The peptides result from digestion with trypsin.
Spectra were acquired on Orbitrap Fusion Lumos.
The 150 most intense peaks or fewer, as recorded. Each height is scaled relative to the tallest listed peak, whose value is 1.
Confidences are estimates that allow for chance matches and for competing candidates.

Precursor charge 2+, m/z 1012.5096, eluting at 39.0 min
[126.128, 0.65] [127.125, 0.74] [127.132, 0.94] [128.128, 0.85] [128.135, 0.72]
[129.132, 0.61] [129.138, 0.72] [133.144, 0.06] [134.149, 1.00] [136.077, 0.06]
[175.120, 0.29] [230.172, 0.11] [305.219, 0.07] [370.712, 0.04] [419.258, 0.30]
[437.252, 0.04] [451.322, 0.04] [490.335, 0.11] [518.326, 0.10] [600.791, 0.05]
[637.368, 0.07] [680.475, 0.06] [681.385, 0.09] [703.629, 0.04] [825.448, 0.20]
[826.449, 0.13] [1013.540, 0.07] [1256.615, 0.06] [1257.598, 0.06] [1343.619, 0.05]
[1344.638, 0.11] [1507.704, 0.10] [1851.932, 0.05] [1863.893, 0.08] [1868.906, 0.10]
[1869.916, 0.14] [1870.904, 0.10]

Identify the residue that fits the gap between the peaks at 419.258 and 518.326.
The difference is 99.068, which corresponds to valine (V), residue mass 99.068.

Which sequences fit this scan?
(+304.21)-NVYSGMNESTLSYVR - 0.99

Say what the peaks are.
126.128: reporter ion | 127.125: reporter ion | 127.132: reporter ion | 128.128: reporter ion | 128.135: reporter ion | 129.132: reporter ion | 129.138: reporter ion | 133.144: reporter ion | 134.149: reporter ion | 136.077: Y immonium | 175.120: y1 | 419.258: b1 | 437.252: y3 | 490.335: a2 | 518.326: b2 | 637.368: y5 | 681.385: b3 | 825.448: b5 | 826.449: b5 13C | 1256.615: y11 | 1343.619: y12